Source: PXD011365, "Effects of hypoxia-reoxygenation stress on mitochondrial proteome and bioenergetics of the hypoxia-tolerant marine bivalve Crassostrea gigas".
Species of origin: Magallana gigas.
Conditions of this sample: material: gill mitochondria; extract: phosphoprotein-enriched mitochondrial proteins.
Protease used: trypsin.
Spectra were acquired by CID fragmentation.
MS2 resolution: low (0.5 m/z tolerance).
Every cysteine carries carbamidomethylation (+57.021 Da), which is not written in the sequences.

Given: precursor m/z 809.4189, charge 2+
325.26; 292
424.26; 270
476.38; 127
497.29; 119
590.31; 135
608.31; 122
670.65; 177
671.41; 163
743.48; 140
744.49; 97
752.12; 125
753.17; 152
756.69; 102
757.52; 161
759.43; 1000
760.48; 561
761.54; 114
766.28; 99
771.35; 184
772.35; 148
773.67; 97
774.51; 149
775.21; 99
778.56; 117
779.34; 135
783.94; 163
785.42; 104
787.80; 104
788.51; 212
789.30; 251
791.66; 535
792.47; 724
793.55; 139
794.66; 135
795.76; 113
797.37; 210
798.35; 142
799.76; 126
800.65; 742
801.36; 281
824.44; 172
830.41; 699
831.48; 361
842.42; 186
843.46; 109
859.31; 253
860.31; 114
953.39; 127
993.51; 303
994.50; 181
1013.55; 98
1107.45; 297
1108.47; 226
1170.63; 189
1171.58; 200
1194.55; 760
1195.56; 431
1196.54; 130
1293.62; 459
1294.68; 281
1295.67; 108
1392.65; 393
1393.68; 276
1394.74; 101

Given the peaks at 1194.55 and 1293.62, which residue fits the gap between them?
That is a gap of 99.07, so it matches valine (V) (residue mass 99.07).

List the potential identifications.
PQVVSNYAPWTVEK - 0.99

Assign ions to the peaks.
  325.26 b3
  424.26 b4
  476.38 y4
  497.29 y8 2+
  608.31 b6-NH3
  759.43 y6
  760.48 y6 13C
  771.35 b7-NH3
  788.51 b7
  800.65 parent-H2O 2+
  830.41 y7
  831.48 y7 13C
  842.42 b8-NH3
  843.46 b8-NH3 13C
  859.31 b8
  860.31 b8 13C
  993.51 y8
  994.50 y8 13C
  1107.45 y9
  1108.47 y9 13C
  1194.55 y10
  1195.56 y10 13C
  1293.62 y11
  1294.68 y11 13C
  1392.65 y12
  1393.68 y12 13C

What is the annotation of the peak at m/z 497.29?
The peak at m/z 497.29 is assigned to y8 2+, which represents the last 8 residues (YAPWTVEK), charge 2+.

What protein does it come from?
Sulfide:quinone oxidoreductase, mitochondrial (CGI_10002617, K1QTY5), residues 157 to 170; the same sequence is also encoded elsewhere (other genes: 2).

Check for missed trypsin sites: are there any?
Zero.